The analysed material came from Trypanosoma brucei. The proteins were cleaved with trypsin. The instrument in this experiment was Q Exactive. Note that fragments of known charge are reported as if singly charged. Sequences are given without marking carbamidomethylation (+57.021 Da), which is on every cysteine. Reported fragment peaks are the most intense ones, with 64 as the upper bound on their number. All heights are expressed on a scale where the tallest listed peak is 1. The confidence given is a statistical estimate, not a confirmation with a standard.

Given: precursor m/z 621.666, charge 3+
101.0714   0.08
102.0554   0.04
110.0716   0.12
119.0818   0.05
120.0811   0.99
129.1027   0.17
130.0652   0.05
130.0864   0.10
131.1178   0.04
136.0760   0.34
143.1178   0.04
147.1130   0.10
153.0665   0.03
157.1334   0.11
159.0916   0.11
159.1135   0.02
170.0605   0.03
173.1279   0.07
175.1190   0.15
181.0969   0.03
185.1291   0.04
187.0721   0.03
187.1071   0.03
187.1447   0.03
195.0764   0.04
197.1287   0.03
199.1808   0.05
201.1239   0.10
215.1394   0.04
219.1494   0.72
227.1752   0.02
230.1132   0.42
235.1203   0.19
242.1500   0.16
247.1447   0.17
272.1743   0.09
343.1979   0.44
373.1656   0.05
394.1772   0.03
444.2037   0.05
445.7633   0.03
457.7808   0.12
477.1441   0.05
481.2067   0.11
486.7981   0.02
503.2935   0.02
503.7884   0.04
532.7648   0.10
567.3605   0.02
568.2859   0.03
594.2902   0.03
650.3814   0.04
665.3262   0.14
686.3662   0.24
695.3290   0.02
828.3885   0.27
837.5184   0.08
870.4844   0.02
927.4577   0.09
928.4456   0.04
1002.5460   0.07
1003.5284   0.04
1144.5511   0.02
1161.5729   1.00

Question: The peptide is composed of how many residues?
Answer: It has 16 residues.

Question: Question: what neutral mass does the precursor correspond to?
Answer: Take the m/z, subtract 1.00728, multiply what remains by 3, and you get 1861.976 Da.

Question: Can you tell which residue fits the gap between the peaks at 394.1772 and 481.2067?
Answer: It works out to 87.0295, which fits serine (S) (residue mass 87.0320).

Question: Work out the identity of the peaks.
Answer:
  101.07 imm. Q
  110.07 imm. H
  120.08 imm. F
  129.10 y1-H2O
  130.09 y1-NH3
  136.08 imm. Y
  147.11 y1
  157.13 int AL-CO
  173.13 int VT-CO
  185.13 int AL
  199.18 int LI-CO
  201.12 int VT
  219.15 a2
  227.18 int LI
  230.11 int TQ
  235.12 int PH
  242.15 int QL
  247.14 b2
  343.20 int TQL
  394.18 y3
  481.21 y4
  532.76 y9 2+
  568.29 int PHVYA
  594.29 y5
  665.33 y6
  828.39 y7
  927.46 y8
  1144.55 y10-NH3
  1161.57 y10

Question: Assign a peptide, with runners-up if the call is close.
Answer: FVTQLIPHVYALSCSK - 99%

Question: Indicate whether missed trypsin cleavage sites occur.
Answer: Zero.